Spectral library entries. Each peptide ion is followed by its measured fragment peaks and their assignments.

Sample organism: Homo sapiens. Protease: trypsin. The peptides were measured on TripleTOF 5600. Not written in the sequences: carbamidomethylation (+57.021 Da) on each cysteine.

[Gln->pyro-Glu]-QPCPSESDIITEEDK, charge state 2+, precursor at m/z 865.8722
(86.099, 123) immonium L/I
(133.046, 88)
(181.094, 102) a2
(185.089, 102)
(208.105, 103)
(258.096, 146)
(262.139, 166) y2
(317.133, 154)
(327.113, 87)
(356.133, 83)
(369.121, 1000) b3
(373.174, 246) y3-H2O
(391.185, 227) y3
(400.195, 109)
(401.182, 102)
(429.224, 88)
(467.172, 108)
(475.168, 125) int(TEED)
(498.182, 143)
(507.211, 87)
(516.189, 143) int(PSESD)
(517.203, 125)
(520.225, 292) y4
(553.206, 205) b5
(554.230, 88)
(589.258, 87)
(603.257, 123) y5-H2O
(621.251, 143)
(621.279, 225) y5
(622.280, 291)
(629.281, 144)
(664.234, 103) b6-H2O
(665.230, 103) b6-NH3
(680.292, 87)
(682.310, 142)
(706.813, 103)
(734.357, 328) y6
(735.332, 143)
(841.384, 88)
(847.433, 196) y7
(849.446, 129)
(862.907, 246)
(876.420, 328)
(876.897, 123)
(876.943, 123)
(879.404, 129)
(962.456, 275) y8
(1049.488, 263) y9
(1050.466, 156)
(1050.525, 164)
(1050.550, 144)
(1051.502, 151)
(1161.546, 108)
(1178.514, 129)
(1179.565, 88)
(1189.578, 88)
(1258.545, 108)
(1266.586, 205)
(1362.619, 143) y12
(1363.601, 125)
(1363.667, 149)
(1364.580, 108)
(1412.670, 236)
Chance of being right: 99%

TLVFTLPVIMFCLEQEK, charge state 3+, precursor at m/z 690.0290
(86.093, 296)
(120.079, 159) immonium F
(136.074, 120)
(187.139, 364)
(198.120, 92)
(215.124, 159)
(215.137, 341) b2
(216.129, 182)
(226.118, 97)
(243.113, 97)
(244.123, 341)
(246.124, 97)
(247.132, 114)
(296.193, 91) b3-H2O
(308.101, 103)
(330.160, 120)
(330.186, 137)
(344.193, 227)
(372.180, 142)
(386.196, 159) y3-H2O
(387.134, 136)
(387.188, 206) y3-NH3
(439.141, 142)
(439.220, 114)
(441.244, 114)
(510.325, 114)
(513.206, 97)
(515.236, 143) y4-H2O
(526.280, 91)
(533.263, 177) y4
(544.305, 165) b5-H2O
(558.330, 142)
(595.314, 92)
(618.357, 92)
(638.292, 273)
(639.308, 318)
(639.388, 159)
(646.331, 250) y5
(646.362, 114)
(657.385, 295) b6-H2O
(675.406, 273) b6
(682.344, 159)
(709.329, 432)
(740.435, 97)
(772.465, 103) b7
(806.368, 386) y6
(806.407, 142)
(807.333, 114)
(832.346, 91)
(853.545, 114)
(872.403, 103)
(892.450, 91)
(953.441, 1000) y7
(986.402, 136)
(1084.449, 227)
(1084.491, 432) y8
(1085.524, 159)
(1115.448, 142)
(1115.520, 137)
(1197.552, 353) y9
(1393.660, 302) y11
(1393.716, 182)
Chance of being right: 99%

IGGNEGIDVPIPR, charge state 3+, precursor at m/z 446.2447
(86.098, 72) immonium L/I
(104.054, 36)
(120.080, 42)
(143.120, 62) a2
(147.113, 36)
(175.119, 45) y1
(183.151, 59)
(187.109, 33)
(240.175, 49)
(241.663, 138) y4++
(244.094, 32) int(NE)
(244.161, 76)
(255.149, 66) y2-NH3
(268.168, 72)
(272.175, 121) y2
(299.171, 85)
(367.242, 59)
(385.255, 65) y3
(410.238, 63)
(412.260, 49)
(415.184, 33) int(EGID)
(428.235, 49)
(428.256, 66)
(429.250, 74)
(440.234, 32) precursor-H2O+++
(443.237, 35)
(454.192, 35) b5-NH3
(469.207, 35)
(471.216, 65) b5
(476.220, 33)
(482.290, 230)
(482.312, 1000) y4
(483.224, 60)
(487.326, 55)
(496.283, 39)
(500.254, 35) a6
(510.225, 32) b6-H2O
(511.222, 102) b6-NH3
(527.330, 88)
(528.233, 59) b6
(528.258, 51)
(565.340, 62)
(565.358, 107)
(581.382, 75) y5
(596.305, 35)
(623.289, 39)
(624.300, 97) b7-NH3
(625.330, 32)
(640.371, 58)
(641.303, 45)
(641.335, 36) b7
(643.281, 47)
(692.311, 61)
(696.403, 174) y6
(697.386, 32)
(711.323, 32)
(712.438, 49)
(713.423, 36)
(714.422, 71)
(739.330, 52) b8-NH3
(756.357, 337) b8
(825.426, 35)
(838.386, 48) b9-NH3
Chance of being right: 99%